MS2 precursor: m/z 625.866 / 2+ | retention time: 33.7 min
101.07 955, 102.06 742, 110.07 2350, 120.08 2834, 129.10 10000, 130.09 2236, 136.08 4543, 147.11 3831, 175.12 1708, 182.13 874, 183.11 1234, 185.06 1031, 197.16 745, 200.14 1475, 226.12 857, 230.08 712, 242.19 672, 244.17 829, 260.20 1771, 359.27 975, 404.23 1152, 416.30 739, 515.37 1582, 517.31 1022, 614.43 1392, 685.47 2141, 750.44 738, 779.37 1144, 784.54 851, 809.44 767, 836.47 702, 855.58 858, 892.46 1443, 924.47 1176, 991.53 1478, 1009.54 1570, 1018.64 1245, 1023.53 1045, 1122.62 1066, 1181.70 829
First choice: KLMQYDIVIK
Match confidence: 0.99
Chemical formula: C58H99N13O15S; Bonds covered: 7 of 9; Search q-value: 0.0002; Order not fixed by the main ion series: M3-Q4, Y5-D6
Identified fragments:
- imm. Q, 101.07
- y1-H2O, 129.10
- y1-NH3, 130.09
- imm. Y, 136.08
- y1, 147.11
- b2, 242.19
- y2, 260.20
- y3, 359.27
- y6, 750.44
- b6, 779.37
- b7, 892.46
- b8, 991.53
- y8, 1009.54
- y9, 1122.62

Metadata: The digesting enzyme was trypsin. Acquisition was done on Q Exactive HF-X.